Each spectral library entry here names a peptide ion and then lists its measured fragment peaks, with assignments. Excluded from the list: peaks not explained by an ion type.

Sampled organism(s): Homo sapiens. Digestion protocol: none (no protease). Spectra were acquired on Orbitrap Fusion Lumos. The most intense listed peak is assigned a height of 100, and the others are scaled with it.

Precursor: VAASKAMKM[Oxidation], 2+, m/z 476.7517
143.081 [2] = AA internal, 143.118 [23] = a2, 166.053 [14] = y1, 171.113 [28] = b2, 216.134 [4] = SK internal
242.150 [4] = b3, 356.179 [5] = y6^2+, 418.211 [6] = y8-H2O^2+, 444.752 [5] = parent-CH4SO^2+, 496.225 [6] = y4
624.319 [6] = y5, 659.349 [6] = b7, 711.352 [16] = y6, 782.391 [100] = y7, 853.430 [84] = y8
952.491 [51] = parent
Confidence: 98%

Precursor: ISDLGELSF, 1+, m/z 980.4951
300.155 [52] = LGE internal, 316.150 [41] = b3, 373.172 [18] = SDLG internal, 387.187 [16] = GELS internal, 401.237 [21] = a4
413.239 [35] = LGEL internal, 429.233 [25] = b4, 486.255 [15] = b5, 587.303 [20] = a6, 597.284 [88] = b6-H2O
615.296 [100] = b6, 700.386 [16] = a7, 710.371 [15] = b7-H2O, 728.381 [40] = b7, 815.412 [16] = b8
Confidence: 95%

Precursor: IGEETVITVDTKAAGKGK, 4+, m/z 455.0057
129.102 [22] = y1-H2O, 173.128 [15] = TV-CO internal, 187.071 [5] = GE internal, 189.086 [5] = DT-CO internal, 201.123 [5] = TV internal
217.082 [6] = DT internal, 460.286 [5] = y5, 512.234 [12] = b5-H2O, 530.244 [6] = b5, 531.325 [10] = y6
611.302 [13] = b6-H2O, 629.314 [9] = b6, 659.419 [8] = y7, 760.466 [18] = y8, 857.481 [6] = y9-H2O
875.492 [49] = y9, 974.561 [39] = y10, 1057.596 [12] = y11-H2O, 1075.613 [100] = y11, 1170.681 [8] = y12-H2O
1188.690 [59] = y12
Confidence: 99%

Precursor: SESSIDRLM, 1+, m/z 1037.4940
217.081 [15] = b2, 304.111 [9] = b3, 373.133 [29] = b4-H2O, 419.242 [100] = y3, 775.359 [20] = b7
821.416 [16] = y7
Confidence: 98%